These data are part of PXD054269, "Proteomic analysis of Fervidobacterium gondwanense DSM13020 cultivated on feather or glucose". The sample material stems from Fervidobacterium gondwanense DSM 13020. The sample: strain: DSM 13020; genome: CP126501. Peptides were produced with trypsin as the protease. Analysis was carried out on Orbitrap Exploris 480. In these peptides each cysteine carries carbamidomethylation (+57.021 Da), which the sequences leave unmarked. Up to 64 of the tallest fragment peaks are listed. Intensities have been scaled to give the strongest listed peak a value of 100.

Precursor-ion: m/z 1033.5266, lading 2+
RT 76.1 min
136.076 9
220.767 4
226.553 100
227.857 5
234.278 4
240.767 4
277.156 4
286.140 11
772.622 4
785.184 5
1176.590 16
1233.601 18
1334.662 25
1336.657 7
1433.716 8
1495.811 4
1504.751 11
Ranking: {"EGVYLAVTGPTYETPAEIR": "90%"}
Molecular formula: C93H144N22O31 | Calculated mass: 2065.0368 Da | Error: +0.9 ppm | Share of listed intensity explained: 43% | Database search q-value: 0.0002 | Organism: Fervidobacterium gondwanense | Residues whose order the peaks leave open: E1-V3, Y4-L5, P10-R19
Interpreted peaks: [(1334.662, "y12+"), (1233.601, "y11+"), (1176.590, "y10+"), (1504.751, "y14+"), (286.140, "b3+"), (136.076, "imm. Y"), (1433.716, "y13+"), (277.156, "YL internal")]